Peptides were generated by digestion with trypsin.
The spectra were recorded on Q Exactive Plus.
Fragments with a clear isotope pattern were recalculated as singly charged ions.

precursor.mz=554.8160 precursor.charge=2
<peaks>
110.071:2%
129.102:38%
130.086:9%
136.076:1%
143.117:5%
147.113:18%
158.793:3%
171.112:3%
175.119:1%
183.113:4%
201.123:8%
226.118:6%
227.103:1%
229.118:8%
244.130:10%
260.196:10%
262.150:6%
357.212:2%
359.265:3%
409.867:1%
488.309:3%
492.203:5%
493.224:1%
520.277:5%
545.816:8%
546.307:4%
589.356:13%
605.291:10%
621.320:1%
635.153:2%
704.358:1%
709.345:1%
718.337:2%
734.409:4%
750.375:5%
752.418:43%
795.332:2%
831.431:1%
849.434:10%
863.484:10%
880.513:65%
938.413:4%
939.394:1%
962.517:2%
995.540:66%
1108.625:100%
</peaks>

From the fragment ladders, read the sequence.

The neutral mass of the precursor (m/z 554.8160, 2+) is 1107.617 Da.

y ions: C-terminus first, starting mass water plus a proton (19.018):
y1 147.113: +128.095 = K
y2 260.196: +113.083 = L/I
y3 359.265: +99.069 = V
y4 488.309: +129.044 = E
y5 589.356: +101.047 = T
y6 752.418: +163.062 = Y
y7 880.513: +128.095 = K
y8 995.540: +115.027 = D
Mass difference, last y ion to MH+: 113.08 = L/I

b-ion ladder, read starting at the N-terminus, from a single proton (1.007):
b2 229.118: +228.111 = a gap consistent with D + L/I, or E + V, or M + P
b3 357.212: +128.094 = K
b4 520.277: +163.065 = Y
b5 621.320: +101.043 = T
b7 849.434: +228.114 = a gap consistent with D + L/I, or E + V
b8 962.517: +113.083 = L/I
The last b ion falls 128.10 short of MH+ minus water, which corresponds to K

Sequence matched: IDKYTEVLK (theoretical mass 1107.618 Da). Telling L from I takes more than these masses.

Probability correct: 0.99
Fragment ions:
y1+ 147.113
y2+ 260.196
y3+ 359.265
y4+ 488.309
y5+ 589.356
y6+ 752.418
y7+ 880.513
y8+ 995.540
b2+ 229.118
b3+ 357.212
b4+ 520.277
b5+ 621.320
b7+ 849.434
b8+ 962.517
y1-H2O+ 129.102
y1-NH3+ 130.086
y6-H2O+ 734.409
y7-NH3+ 863.484
b7-H2O+ 831.431
a2+ 201.123
p-NH3++ 546.307
p+ 1108.625
int DK 244.130
imm Y 136.076